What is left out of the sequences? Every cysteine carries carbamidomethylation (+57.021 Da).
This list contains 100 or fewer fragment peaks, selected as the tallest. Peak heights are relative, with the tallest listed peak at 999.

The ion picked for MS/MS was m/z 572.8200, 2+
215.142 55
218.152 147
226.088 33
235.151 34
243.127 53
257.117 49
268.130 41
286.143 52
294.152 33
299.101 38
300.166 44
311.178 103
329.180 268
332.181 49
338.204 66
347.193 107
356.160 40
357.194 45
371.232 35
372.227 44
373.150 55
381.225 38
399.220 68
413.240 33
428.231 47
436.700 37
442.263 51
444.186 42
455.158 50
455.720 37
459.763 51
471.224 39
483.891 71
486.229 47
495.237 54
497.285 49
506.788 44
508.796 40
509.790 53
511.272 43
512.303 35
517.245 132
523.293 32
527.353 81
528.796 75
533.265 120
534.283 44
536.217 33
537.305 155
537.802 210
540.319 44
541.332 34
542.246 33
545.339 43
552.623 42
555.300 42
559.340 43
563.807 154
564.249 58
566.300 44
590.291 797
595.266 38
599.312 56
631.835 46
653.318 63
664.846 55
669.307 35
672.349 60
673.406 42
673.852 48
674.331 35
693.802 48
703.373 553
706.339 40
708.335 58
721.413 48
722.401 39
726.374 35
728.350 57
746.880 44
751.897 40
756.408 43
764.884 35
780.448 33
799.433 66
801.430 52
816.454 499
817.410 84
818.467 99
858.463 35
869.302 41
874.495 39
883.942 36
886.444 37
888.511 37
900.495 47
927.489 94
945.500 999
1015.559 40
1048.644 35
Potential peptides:
* AKELLGWEAK, probability 85%
* AKEILGWEAK, probability 15%
These differ only by I and L, which have the same mass.
Modified residues: none | Formula: C53H85N13O15 | Monoisotopic mass: 1143.6288 Da | Precursor mass error: -2.9 ppm | Order taken from the database: A9-K10
Peak annotations, assuming the first: 218.152 = y_2 | 329.180 = b_3 | 347.193 = y_3 | 373.150 = int(GWE) | 413.240 = int(ELLG) | 442.263 = b_4 | 444.186 = int(GWEA) | 486.229 = int(LGWE) | 533.265 = y_4 | 537.305 = y_9(2+) | 563.807 = precursor-18(2+) | 590.291 = y_5 | 703.373 = y_6 | 799.433 = y_7-17 | 816.454 = y_7 | 927.489 = b_8 | 945.500 = y_8

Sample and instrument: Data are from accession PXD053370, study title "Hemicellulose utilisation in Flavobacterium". Organism of origin: Flavobacterium sp. F52. Conditions of this sample: material: whole cells; medium: minimal A medium with glucose. Protease for the digest: trypsin. The spectra were recorded on Orbitrap Fusion.